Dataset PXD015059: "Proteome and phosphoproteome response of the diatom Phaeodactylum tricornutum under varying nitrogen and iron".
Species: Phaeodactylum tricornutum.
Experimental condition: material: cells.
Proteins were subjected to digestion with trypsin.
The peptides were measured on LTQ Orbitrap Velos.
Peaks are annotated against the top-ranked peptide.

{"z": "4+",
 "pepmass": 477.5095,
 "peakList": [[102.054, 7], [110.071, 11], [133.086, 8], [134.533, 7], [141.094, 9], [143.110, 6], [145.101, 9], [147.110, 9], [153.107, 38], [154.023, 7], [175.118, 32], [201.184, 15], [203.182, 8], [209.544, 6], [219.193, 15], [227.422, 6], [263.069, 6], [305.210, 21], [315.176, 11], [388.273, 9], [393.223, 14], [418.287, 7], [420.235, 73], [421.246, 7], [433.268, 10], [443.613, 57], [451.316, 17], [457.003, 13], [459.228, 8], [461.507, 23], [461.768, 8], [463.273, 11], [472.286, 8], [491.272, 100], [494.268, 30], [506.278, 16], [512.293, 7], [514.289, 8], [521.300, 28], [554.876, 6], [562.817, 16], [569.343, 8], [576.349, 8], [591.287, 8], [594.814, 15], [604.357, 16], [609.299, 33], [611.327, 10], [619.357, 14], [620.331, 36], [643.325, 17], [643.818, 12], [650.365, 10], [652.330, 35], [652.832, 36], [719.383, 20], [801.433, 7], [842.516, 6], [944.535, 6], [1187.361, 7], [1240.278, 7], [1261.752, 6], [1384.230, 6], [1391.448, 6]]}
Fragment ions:
175.118,y_1 +R
393.223,y_3 +FA
494.268,y_4 +T
609.299,y_5 +D
521.300,y_6²⁺ +K(+304.21)
594.814,y_7²⁺ +M(+15.99)
652.330,y_8²⁺ +D
420.235,b_1 +(+304.21)-D
491.272,b_2 +A
604.357,b_3 +L
719.383,b_4 +D
591.287,y_5-H2O
512.293,y_6-H2O²⁺
562.817,y_7-CH4SO²⁺
620.331,y_8-CH4SO²⁺
643.325,y_8-H2O²⁺
643.818,y_8-NH3²⁺
463.273,a_2
461.507,precursor-CH4SO⁴⁺
263.069,int. DM(+15.99)
305.210,cleaved tag
652.832,y_8²⁺ M+1
Candidate: (+304.21)-DALDM(+15.99)K(+304.21)DTFAR - 99%
Elemental formula: C68[13C]14H135N21[15N]2O26S
Bond coverage: 9 of 10
From protein: Uncharacterized protein (PTTT1_LOCUS22138, A0A8J9S4V4)
Residues: 29-39
Species: Phaeodactylum tricornutum
Cleavage: one end was not made by the enzyme
Stretches of unproven order: F9-A10